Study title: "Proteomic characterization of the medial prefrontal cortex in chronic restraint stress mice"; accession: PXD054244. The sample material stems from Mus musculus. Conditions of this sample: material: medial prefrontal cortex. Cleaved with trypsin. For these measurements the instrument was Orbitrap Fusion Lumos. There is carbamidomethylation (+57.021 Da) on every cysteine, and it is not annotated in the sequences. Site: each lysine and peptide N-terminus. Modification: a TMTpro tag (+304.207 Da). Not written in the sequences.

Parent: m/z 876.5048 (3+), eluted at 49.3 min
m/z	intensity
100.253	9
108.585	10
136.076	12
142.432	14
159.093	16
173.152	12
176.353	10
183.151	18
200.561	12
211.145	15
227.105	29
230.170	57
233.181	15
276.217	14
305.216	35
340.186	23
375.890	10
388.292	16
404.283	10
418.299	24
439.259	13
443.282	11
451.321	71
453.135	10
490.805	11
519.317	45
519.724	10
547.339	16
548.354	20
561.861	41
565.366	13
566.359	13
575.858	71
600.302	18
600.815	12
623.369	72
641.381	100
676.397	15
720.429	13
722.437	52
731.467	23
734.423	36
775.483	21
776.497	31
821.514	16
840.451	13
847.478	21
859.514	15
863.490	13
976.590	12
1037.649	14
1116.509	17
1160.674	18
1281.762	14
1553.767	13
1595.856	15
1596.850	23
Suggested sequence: KNEGLMWPELVVGDK, probability 0.90
Molecular formula: C101[13C]21H198N22[15N]6O32S | Calculated mass: 2626.4974 Da | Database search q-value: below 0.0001 | Source protein: NudC domain-containing protein 1 (Nudcd1, Q6PIP5) | Protein's organism: Mus musculus | Order taken from the database: K1-E3, P8-E9, G13-D14
Interpreted peaks: 159.093 = Imm-W, 227.105 = internal-PE, 305.216 = whole tag, 340.186 = internal-PEL, 439.259 = internal-PELV, 451.321 = y_1, 490.805 = b_3++, 519.317 = b_4++, 575.858 = b_5++, 623.369 = y_3, 641.381 = b_6++, 722.437 = y_4, 734.423 = b_7++, 821.514 = y_5, 847.478 = b_9++, 1160.674 = y_8, 1281.762 = b_6